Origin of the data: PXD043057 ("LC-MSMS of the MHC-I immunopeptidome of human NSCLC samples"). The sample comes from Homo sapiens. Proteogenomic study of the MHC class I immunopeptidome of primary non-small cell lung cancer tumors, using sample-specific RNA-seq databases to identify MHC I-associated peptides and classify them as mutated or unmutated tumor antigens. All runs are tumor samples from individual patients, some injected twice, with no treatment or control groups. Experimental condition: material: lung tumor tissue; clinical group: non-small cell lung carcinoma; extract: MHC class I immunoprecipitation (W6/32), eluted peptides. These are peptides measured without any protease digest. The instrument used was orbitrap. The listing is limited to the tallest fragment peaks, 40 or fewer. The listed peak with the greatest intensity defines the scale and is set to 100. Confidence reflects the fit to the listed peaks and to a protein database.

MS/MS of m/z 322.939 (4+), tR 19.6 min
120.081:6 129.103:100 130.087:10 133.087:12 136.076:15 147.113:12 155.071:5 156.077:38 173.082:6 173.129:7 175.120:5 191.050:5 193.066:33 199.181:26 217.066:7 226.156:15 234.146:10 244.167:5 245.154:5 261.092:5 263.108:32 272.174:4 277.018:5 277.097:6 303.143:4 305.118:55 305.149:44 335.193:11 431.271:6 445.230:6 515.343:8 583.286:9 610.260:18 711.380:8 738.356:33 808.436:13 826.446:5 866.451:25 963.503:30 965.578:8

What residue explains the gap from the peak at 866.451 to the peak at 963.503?
For a gap of 97.052, the match is proline (P), with residue mass 97.053.

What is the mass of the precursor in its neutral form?
With 1.00728 as the proton mass, (m/z − 1.00728) × 4 = 1287.727 Da.

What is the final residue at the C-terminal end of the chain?
Histidine, H.

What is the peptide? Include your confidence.
VLLPKKTESHH - 99%

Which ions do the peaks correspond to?
y1+ 156.077
y5+ 610.260
y6+ 738.356
y7+ 866.451
y8+ 963.503

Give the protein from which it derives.
Histone H2A type 1-A (H2AC1, Q96QV6), residues 115 to 125; the same sequence is also encoded elsewhere (other genes: 8).

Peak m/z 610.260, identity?
The peak at m/z 610.260 comes from y5+, that is, the last 5 residues (TESHH), charge 1+.